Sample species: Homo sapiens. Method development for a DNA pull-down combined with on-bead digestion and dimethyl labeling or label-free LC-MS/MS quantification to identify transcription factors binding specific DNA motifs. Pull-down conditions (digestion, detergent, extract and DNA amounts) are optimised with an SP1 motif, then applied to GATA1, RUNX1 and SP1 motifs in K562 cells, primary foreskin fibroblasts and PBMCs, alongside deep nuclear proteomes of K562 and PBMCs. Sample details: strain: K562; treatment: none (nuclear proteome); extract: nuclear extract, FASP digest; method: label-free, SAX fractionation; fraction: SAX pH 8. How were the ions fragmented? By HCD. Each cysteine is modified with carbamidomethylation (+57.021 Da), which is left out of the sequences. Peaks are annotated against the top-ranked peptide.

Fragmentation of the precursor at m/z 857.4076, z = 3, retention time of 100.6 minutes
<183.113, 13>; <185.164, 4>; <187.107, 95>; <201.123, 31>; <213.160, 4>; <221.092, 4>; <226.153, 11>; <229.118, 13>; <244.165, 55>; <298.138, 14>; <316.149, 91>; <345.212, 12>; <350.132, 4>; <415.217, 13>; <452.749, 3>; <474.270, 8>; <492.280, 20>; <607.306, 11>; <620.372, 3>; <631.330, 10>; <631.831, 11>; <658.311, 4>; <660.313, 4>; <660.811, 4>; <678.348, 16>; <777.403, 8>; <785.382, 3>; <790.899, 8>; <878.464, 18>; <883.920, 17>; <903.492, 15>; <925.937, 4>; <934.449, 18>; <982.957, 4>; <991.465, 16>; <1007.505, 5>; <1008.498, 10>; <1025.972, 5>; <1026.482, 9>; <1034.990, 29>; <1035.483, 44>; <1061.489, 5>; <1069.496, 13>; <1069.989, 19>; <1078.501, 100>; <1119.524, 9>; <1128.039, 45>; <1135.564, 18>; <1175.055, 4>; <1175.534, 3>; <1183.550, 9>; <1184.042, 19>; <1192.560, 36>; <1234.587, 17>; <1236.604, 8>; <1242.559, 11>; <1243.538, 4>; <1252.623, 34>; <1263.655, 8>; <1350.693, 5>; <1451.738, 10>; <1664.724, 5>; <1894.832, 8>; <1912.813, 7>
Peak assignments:
mz,ion
183.113,int(TV-H2O)
187.107,b2
201.123,int(TV)
226.153,y2-H2O
229.118,int(VE)
244.165,y2
298.138,b3-H2O
316.149,b3
345.212,y3
415.217,b4
474.270,y4-H2O
492.280,y4
607.306,y5
678.348,y6
777.403,y7
790.899,y14++
878.464,y8
883.920,y16++
925.937,y17-NH3++
934.449,y17++
982.957,y18-NH3++
991.465,y18++
1007.505,y9
1025.972,y19-H2O++
1026.482,y19-NH3++
1034.990,y19++
1035.483,y19++ isotope
1069.496,y20-H2O++
1069.989,y20-NH3++
1078.501,y20++
1119.524,y21-NH3++
1128.039,y21++
1135.564,y10
1183.550,y22-H2O++
1184.042,y22-NH3++
1192.560,y22++
1263.655,y11
1350.693,y12
1451.738,y13
ID: SVEVSSNTGEETSKQETVADFTPK
Confidence: near certain
Modifications: none
Monoisotopic mass: 2569.2031 Da
Precursor mass error: -0.8 ppm
Explained intensity: 82%
Protein's organism: Homo sapiens
Observed mass: 2569.201 Da
Residues whose order the peaks leave open: S1-V2, G9-E10, P23-K24